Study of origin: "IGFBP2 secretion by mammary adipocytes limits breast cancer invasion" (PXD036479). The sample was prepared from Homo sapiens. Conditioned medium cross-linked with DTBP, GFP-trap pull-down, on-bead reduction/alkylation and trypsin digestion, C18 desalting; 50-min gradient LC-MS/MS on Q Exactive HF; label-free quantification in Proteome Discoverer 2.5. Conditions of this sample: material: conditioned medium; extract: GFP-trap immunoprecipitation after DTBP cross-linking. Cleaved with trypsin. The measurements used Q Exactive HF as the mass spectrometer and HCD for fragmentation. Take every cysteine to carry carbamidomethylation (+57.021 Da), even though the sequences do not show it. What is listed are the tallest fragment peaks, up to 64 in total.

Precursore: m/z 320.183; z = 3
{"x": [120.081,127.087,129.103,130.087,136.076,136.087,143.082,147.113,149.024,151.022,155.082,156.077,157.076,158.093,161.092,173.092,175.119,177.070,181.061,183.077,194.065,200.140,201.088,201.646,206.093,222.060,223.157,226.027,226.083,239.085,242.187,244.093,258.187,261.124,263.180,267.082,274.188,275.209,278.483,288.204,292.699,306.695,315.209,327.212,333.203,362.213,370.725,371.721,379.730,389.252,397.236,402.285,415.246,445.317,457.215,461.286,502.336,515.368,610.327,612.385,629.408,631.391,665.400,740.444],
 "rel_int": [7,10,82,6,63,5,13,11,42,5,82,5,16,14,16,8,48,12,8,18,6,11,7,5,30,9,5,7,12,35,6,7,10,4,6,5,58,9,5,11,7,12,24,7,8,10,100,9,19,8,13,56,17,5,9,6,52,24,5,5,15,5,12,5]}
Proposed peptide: EAENLKVR
Confidence: 0.99
Modified residues: none; Calculated monoisotopic mass: 957.5243 Da; Backbone bonds with an ion: 7 of 7; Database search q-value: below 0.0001; Protein's organism: Bos taurus; Observed mass: 957.527 Da; Order not fixed by the main ion series: none
Peak assignments: 158.093: y(1)-NH3 | 173.092: a(2) | 175.119: y(1) | 183.077: b(2)-H2O | 201.088: b(2) | 201.646: y(3)++ | 258.187: y(4)++ | 274.188: y(2) | 306.695: y(5)-NH3++ | 315.209: y(5)++ | 370.725: y(6)-H2O++ | 379.730: y(6)++ | 402.285: y(3) | 415.246: y(7)++ | 515.368: y(4) | 612.385: y(5)-NH3 | 629.408: y(5) | 740.444: y(6)-H2O